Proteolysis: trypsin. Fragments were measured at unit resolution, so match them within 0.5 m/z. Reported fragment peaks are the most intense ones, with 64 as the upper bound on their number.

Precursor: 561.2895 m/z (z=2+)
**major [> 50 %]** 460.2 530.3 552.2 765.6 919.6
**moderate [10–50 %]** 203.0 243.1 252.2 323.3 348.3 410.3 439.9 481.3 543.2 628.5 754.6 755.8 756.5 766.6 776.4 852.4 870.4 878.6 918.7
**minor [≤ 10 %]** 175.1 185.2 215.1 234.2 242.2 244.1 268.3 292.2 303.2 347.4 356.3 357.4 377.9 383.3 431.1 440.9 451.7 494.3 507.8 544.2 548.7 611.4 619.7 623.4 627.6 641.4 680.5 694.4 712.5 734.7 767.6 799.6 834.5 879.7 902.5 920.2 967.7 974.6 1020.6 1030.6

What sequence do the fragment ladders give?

Precursor at m/z 561.2895 and 2+, hence neutral mass 1120.564 Da.

The y ions, taken from the C-terminus, build up from water plus a proton (19.018):
y 252.2: +233.2 = residues left unassigned
y 323.3: +71.1 = A
y 410.3: +87.0 = S
y 481.3: +71.0 = A
y 628.5: +147.2 = F
y 756.5: +128.0 = K/Q
y 919.6: +163.1 = Y
y 1020.6: +101.0 = T
What remains between the final y ion and the whole peptide (MH+)? 101.0 = T

b ions in order from the N-terminus, measured from a proton (1.007):
b2 203.0: +202.0 = maybe A + M, or D + S, or T + T; order not shown
b4 494.3: +291.3 = maybe C(+57.02) + M, or K/Q + Y; order not shown
b5 641.4: +147.1 = F
b6 712.5: +71.1 = A
b7 799.6: +87.1 = S
b8 870.4: +70.8 = A
Final b -> MH+ less water: 233.2 = residues left unassigned

The steps fix TTY(K/Q)FASA(233.2 Da), where a mass stands for residues that they leave open.

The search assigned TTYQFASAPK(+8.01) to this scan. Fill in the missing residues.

233.2 Da is PK(+8.01), whose residues add up to 233.162.
The peptide's calculated mass is 1120.564 Da.

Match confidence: 99%
Labelled peaks: 552.2 precursor-H2O++; 919.6 y8; 460.2 y8++; 756.5 y7; 628.5 y6; 481.3 y5; 252.2 y2; 410.3 y4; 323.3 y3; 870.4 b8; 852.4 b8-H2O; 348.3 b3-H2O; 203.0 b2; 494.3 b4; 799.6 b7; 712.5 b6; 694.4 b6-H2O; 641.4 b5; 175.1 a2; 623.4 b5-H2O; 611.4 y6-NH3; 902.5 y8-NH3; 234.2 y2-H2O; 1020.6 y9; 185.2 b2-H2O